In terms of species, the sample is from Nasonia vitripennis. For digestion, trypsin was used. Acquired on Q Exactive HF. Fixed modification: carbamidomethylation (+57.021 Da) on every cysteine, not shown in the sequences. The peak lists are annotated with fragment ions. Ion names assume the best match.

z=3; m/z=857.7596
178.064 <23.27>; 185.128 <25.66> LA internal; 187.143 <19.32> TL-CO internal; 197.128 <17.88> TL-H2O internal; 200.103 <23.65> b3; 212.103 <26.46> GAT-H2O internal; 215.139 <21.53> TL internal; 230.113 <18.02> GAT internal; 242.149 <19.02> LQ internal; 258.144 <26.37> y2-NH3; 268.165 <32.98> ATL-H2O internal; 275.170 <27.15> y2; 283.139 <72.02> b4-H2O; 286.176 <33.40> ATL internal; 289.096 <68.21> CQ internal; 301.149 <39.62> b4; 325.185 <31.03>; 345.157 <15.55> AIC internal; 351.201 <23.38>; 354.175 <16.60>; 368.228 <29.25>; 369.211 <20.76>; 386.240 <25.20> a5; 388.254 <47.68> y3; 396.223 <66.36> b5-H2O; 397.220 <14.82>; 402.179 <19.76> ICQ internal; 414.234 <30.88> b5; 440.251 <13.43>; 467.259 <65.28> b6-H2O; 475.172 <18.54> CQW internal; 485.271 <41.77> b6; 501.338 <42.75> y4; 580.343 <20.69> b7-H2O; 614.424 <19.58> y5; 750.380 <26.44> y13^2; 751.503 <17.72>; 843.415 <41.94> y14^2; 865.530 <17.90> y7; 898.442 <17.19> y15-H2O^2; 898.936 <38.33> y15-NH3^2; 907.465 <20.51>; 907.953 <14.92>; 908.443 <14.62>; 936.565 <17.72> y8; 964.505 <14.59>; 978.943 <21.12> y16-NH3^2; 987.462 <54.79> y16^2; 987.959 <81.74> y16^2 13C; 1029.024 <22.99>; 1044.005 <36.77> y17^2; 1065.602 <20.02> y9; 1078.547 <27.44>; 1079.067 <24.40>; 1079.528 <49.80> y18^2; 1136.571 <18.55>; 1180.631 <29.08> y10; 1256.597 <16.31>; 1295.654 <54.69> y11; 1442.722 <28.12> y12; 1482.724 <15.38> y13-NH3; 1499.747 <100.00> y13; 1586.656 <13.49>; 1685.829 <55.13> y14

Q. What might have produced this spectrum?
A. AGATLAICQWGFDDEANHLLLQK (99%)